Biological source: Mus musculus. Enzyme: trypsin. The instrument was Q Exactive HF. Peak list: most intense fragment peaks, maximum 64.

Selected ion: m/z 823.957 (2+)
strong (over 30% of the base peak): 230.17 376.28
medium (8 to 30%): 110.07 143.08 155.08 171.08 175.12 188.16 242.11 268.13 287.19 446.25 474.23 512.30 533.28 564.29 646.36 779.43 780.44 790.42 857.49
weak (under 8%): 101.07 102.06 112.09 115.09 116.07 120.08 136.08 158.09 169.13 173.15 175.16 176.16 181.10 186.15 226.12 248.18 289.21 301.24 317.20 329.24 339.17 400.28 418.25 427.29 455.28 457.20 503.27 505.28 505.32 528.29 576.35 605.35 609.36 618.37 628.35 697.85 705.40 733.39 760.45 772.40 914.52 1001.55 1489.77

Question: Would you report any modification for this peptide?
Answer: Yes, modified as follows: a TMT 6/10/11-plex tag on the N-terminus and a TMT 6/10/11-plex tag on K12.

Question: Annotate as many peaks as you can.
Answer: {"376.28": "y1 +K(+229.16)", "505.32": "y2 +E", "576.35": "y3 +A", "760.45": "y5 +PS", "857.49": "y6 +P", "914.52": "y7 +G", "1001.55": "y8 +S", "317.20": "b1 +(+229.16)-S", "446.25": "b2 +E", "533.28": "b3 +S", "646.36": "b4 +L", "733.39": "b5 +S", "790.42": "b6 +G", "628.35": "b4-H2O", "772.40": "b6-H2O", "289.21": "a1", "418.25": "a2", "505.28": "a3", "618.37": "a4", "705.40": "a5", "242.11": "SGP internal", "339.17": "SGPP internal", "102.06": "imm E", "230.17": "tag ion"}

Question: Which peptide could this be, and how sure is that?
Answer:
1) (+229.16)-SESLSGPPSAEK(+229.16) | confident

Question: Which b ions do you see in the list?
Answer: b1, b2, b3, b4, b5 and b6.